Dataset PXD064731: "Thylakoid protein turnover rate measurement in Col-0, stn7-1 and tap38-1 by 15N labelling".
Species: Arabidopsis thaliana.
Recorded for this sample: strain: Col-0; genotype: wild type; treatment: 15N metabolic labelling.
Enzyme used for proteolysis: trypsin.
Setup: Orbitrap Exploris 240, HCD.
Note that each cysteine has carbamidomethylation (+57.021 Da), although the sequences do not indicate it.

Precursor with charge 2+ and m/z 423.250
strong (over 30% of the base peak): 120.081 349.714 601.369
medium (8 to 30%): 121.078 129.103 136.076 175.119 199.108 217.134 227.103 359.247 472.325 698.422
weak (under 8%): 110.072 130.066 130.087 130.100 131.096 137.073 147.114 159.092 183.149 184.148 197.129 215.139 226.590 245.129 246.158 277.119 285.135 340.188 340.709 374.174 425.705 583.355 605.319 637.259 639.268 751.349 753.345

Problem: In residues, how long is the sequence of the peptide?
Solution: A total of 7 residues.

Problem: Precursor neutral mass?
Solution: That works out to 844.485 Da: (m/z − 1.00728) × 2.

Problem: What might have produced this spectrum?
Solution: FPELLAR (high)

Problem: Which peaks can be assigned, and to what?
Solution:
immonium F 120.081
y1 175.119
int(PE-CO) 199.108
a2 217.134
int(PE) 227.103
b2 245.129
y2 246.158
int(PEL) 340.188
y6-H2O 2+ 340.709
y6 2+ 349.714
b3 374.174
y4 472.325
y5-H2O 583.355
y5 601.369
y6 698.422

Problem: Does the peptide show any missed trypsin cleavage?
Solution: None were missed.

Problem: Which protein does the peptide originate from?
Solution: Chlorophyll a-b binding protein 2, chloroplastic (LHCB1.1, P0CJ48), residues 115 to 121; the same sequence is also encoded elsewhere (other genes: 9).

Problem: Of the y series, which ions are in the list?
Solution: y1, y2, y4, y5 and y6.